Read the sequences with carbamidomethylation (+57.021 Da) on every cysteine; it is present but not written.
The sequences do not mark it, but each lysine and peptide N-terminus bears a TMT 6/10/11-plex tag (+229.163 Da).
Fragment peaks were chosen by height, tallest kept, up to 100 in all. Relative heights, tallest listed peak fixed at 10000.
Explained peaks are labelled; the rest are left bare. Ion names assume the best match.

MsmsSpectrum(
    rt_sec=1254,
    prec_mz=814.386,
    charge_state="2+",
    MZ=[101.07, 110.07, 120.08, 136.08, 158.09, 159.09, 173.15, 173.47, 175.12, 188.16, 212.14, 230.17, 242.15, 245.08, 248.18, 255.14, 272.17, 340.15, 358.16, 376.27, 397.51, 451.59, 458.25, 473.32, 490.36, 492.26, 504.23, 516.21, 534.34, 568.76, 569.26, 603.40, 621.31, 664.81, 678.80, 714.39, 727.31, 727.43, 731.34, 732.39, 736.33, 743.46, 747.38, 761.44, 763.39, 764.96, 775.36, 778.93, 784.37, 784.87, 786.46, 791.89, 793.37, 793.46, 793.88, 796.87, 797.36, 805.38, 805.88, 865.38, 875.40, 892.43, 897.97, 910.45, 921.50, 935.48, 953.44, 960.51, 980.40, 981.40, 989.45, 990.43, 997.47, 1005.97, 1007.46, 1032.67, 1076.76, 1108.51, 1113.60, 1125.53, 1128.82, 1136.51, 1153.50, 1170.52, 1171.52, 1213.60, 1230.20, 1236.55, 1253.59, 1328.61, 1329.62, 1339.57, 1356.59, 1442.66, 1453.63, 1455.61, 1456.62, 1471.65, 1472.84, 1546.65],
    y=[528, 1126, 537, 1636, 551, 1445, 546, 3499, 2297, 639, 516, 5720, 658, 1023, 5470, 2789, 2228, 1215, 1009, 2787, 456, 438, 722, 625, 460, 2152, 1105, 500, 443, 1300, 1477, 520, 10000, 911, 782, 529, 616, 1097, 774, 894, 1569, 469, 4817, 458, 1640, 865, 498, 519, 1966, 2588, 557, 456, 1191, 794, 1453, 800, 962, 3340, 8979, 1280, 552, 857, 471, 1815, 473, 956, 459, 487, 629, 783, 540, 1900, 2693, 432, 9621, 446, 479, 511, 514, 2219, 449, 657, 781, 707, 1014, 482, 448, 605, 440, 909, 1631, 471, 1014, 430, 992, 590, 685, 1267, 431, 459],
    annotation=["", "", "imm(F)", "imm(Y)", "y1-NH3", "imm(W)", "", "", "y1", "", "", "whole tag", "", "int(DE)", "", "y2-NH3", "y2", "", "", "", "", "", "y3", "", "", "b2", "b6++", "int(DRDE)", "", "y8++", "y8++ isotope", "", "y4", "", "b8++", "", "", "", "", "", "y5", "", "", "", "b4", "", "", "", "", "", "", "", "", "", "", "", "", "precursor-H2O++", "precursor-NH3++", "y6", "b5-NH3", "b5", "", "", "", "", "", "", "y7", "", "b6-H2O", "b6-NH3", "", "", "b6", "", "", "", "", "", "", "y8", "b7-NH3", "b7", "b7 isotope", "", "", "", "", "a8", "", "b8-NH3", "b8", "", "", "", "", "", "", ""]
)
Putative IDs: {"FDRDEDYWPR": "confident"}
Monoisotopic mass: 1626.7630 Da | Explained intensity: 53% | Protein: FAD-dependent oxidoreductase 2 FAD-binding domain-containing protein (CTHT_0020680, G0S3E1) | Protein's organism: Chaetomium thermophilum | Observed mass: 1626.757 Da

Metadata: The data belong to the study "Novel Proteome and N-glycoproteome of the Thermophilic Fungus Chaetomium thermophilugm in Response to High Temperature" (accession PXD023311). The sample was sourced from Thermochaetoides thermophila. Digestion protease: trypsin. Acquisition: HCD on Q Exactive Plus.